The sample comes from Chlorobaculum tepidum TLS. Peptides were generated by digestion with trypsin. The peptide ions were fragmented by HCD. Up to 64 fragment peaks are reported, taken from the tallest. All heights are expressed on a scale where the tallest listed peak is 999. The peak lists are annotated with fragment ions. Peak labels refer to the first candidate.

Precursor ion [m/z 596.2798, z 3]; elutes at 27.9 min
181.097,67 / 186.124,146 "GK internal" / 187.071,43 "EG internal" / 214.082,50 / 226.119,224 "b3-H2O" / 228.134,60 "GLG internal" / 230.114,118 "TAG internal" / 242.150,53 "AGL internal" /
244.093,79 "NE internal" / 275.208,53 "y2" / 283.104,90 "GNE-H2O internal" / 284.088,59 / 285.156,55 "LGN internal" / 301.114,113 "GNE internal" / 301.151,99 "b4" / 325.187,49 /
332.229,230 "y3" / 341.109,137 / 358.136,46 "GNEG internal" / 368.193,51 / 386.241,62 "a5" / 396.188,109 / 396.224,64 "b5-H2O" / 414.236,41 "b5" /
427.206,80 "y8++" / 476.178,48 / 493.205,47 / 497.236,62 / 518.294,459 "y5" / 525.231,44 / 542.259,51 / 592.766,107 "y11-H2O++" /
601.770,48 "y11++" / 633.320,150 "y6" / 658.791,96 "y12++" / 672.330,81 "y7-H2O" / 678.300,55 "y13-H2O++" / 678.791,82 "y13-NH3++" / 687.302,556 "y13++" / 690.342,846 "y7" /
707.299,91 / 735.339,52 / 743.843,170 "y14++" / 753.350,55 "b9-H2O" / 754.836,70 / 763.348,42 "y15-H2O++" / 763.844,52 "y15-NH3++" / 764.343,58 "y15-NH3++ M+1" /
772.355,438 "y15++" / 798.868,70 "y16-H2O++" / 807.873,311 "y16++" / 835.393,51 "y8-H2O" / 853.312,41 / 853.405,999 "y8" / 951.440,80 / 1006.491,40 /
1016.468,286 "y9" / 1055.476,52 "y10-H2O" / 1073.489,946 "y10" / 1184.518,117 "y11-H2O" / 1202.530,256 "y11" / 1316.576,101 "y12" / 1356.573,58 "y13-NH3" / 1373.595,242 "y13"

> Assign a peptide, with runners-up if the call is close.
ATAGLGNEGYYGDGEGKK
How sure: 99%

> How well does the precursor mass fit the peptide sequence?
With a calculated m/z of 596.2796, the error comes to +0.3 ppm.

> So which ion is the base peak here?
The annotation at m/z 853.405 is y8, which stands for the last 8 residues (YGDGEGKK), charge 1+.

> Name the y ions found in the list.
y2, y3, y5, y6, y7, y8, y9, y10, y11, y12, y13, y14, y15 and y16.